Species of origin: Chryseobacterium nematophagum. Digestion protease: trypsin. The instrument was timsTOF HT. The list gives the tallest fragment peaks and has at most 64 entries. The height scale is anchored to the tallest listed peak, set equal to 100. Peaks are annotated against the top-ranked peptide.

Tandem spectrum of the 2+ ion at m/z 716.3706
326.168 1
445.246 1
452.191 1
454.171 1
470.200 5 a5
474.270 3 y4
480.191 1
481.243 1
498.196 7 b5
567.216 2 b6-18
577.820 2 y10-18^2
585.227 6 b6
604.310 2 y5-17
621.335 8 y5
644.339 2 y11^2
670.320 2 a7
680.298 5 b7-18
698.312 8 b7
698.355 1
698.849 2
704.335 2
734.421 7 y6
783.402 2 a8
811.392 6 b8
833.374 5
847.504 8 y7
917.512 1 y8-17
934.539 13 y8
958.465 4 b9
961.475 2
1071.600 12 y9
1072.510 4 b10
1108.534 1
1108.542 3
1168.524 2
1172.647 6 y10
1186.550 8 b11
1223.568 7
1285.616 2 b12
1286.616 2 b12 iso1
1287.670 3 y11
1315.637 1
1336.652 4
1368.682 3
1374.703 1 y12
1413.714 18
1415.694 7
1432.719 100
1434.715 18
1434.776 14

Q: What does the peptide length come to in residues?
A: Peptide length = 13 residues.

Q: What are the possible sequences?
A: GSDTHSLIFNNVK
Posterior probability: 99%

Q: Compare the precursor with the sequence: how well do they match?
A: The calculated m/z is 716.3650, so the error is +7.9 ppm.